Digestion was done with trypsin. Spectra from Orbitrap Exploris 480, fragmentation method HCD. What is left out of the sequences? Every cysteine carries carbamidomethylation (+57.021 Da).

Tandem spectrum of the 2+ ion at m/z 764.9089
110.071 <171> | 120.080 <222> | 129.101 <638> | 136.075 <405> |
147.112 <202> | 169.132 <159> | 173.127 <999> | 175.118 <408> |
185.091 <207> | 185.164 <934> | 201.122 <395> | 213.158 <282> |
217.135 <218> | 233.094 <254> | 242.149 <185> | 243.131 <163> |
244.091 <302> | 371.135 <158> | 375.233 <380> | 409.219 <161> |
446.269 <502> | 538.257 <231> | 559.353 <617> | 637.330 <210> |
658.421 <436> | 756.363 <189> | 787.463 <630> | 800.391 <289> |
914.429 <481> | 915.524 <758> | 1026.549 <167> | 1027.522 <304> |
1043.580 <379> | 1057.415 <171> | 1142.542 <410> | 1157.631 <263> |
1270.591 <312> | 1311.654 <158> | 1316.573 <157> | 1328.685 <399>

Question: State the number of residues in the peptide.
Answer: 14 amino acid residues.

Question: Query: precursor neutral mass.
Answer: With 1.00728 as the proton mass, (m/z − 1.00728) × 2 = 1527.803 Da.

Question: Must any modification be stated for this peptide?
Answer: No modifications to list.

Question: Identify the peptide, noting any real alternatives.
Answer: SIGNNQQEVLASLR
Estimated confidence: confident, 99%

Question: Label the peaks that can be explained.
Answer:
m/z 173.127: a2
m/z 185.164: internal-VL-CO
m/z 915.524: y8
m/z 787.463: y7
m/z 559.353: y5
m/z 446.269: y4
m/z 658.421: y6
m/z 175.118: y1
m/z 1328.685: y12
m/z 201.122: b2
m/z 375.233: y3
m/z 1043.580: y9
m/z 213.158: internal-VL
m/z 1026.549: y9-NH3
m/z 1311.654: y12-NH3

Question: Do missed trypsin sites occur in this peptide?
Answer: No missed cleavages.

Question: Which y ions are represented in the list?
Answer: y1, y3, y4, y5, y6, y7, y8, y9 and y12.